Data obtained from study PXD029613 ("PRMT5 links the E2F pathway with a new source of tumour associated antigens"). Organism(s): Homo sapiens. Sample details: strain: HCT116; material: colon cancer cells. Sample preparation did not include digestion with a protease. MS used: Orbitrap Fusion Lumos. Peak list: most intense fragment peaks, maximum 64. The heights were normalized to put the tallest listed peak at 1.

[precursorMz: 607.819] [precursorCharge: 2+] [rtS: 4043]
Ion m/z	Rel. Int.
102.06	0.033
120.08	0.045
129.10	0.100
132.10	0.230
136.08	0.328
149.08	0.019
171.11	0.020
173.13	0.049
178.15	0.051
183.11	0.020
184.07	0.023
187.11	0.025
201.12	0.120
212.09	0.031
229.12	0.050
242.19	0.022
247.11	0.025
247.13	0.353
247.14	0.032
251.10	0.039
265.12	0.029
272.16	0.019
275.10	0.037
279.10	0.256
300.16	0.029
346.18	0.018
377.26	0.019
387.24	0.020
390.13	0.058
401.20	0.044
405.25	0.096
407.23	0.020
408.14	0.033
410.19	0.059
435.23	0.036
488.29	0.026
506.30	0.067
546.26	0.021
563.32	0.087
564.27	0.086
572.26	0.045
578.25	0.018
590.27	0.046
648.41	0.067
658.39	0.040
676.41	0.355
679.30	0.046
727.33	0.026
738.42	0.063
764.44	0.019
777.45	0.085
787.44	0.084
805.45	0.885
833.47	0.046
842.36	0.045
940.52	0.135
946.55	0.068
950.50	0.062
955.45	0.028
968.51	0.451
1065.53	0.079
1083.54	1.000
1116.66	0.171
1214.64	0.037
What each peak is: {"y1 +L": 132.10, "y2 +D": 247.13, "y3 +Y": 410.19, "b2 +KL": 242.19, "b3 +Y": 405.25, "b4 +T": 506.30, "b5 +G": 563.32, "b6 +L": 676.41, "b7 +E": 805.45, "b8 +Y": 968.51, "b9 +D": 1083.54, "y2-H2O": 229.12, "y8-H2O": 955.45, "b3-H2O": 387.24, "b4-H2O": 488.29, "b6-H2O": 658.39, "b7-H2O": 787.44, "b8-H2O": 950.50, "b9-H2O": 1065.53, "a3": 377.26, "a6": 648.41, "a7": 777.45, "a8": 940.52, "parent": 1214.64, "internal-GL": 171.11, "internal-YT-H2O": 247.11, "internal-YD-CO": 251.10, "internal-YT": 265.12, "internal-TGL": 272.16, "internal-YD": 279.10, "internal-GLE": 300.16, "internal-EYD-H2O": 390.13, "internal-TGLE": 401.20, "internal-EYD": 408.14, "internal-LYTG": 435.23, "E immonium": 102.06, "Y immonium": 136.08}
Rank 1: KLYTGLEYDL [0.99]
Formula: C57H87N11O18
Share of listed intensity explained: 80%
Protein's organism: Homo sapiens
Observed mass: 1213.623 Da
Order taken from the database: K1-L2